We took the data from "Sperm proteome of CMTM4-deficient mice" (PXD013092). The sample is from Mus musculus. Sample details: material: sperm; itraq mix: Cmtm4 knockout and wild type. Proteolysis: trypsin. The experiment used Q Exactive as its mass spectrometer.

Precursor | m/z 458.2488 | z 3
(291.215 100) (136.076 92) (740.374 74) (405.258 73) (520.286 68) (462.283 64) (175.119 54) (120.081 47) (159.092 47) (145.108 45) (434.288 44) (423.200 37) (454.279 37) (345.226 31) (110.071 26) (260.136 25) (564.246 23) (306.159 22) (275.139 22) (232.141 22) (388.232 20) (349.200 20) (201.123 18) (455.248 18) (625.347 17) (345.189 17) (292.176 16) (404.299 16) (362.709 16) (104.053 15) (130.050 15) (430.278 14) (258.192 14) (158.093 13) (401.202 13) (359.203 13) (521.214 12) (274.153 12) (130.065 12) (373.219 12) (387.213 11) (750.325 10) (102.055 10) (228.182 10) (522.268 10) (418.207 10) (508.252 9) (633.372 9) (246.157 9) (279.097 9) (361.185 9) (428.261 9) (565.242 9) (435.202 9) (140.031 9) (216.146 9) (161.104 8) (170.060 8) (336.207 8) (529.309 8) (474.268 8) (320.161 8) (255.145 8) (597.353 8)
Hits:
1) (itraq4)-FGIYDIDNK(itraq4): 99%
Precursor mass error: -2.4 ppm | Matched intensity: 48% | Order not fixed by the main ion series: none
Fragment assignments: y(1) = 291.215, y(2) = 405.258, y(3) = 520.286, y(4) = 633.372, b(1) = 292.176, b(2) = 349.200, b(3) = 462.283, b(4) = 625.347, b(5) = 740.374, y(2)-NH3 = 388.232, a(3) = 434.288, a(4) = 597.353, internal YD = 279.097, immonium F = 120.081, immonium Y = 136.076, intact tag = 145.108